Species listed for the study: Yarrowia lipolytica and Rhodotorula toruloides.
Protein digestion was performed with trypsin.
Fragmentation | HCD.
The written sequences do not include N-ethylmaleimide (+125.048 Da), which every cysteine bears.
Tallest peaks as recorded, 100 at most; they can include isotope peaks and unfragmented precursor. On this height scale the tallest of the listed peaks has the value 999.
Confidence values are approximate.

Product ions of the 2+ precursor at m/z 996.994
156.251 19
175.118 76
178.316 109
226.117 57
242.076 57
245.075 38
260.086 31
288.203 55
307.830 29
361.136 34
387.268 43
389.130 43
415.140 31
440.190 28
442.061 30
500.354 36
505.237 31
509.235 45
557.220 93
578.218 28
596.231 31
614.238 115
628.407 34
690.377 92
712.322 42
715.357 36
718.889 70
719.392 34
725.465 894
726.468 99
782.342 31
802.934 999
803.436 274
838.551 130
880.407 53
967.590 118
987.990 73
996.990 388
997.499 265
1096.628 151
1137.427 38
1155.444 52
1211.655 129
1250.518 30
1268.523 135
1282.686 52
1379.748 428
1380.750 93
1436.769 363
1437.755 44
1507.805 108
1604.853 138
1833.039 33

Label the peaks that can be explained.
175.118  y1 +R
288.203  y2 +L
387.268  y3 +V
500.354  y4 +L
628.407  y6 +GA
725.465  y7 +P
838.551  y8 +I
967.590  y9 +E
1096.628  y10 +E
1211.655  y11 +D
1282.686  y12 +A
1379.748  y13 +P
690.377  y13++
1436.769  y14 +G
718.889  y14++
1507.805  y15 +A
1604.853  y16 +P
802.934  y16++
260.086  b3 +GSD
389.130  b4 +E
557.220  b6 +PA
614.238  b7 +G
782.342  b9 +PA
1155.444  b12 +DEE
1268.523  b13 +I
242.076  b3-H2O
596.231  b7-H2O
1137.427  b12-H2O
1250.518  b13-H2O
361.136  a4
987.990  parent-H2O++
996.990  parent++
226.117  internal-PAG
245.075  internal-DE
509.235  internal-PAGPAD
719.392  y14++ iso1
726.468  y7 iso1
803.436  y16++ iso1
997.499  parent++ iso1
1380.750  y13 iso1

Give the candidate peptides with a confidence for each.
1) GSDEPAGPADEEIPGALVLR (confidence 99%)

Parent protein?
urease (FGENESH: predicted gene_15.132, A0A0K3CR89, Rhodotorula toruloides), residues 132 to 151 (other genes whose proteins hold it: 1).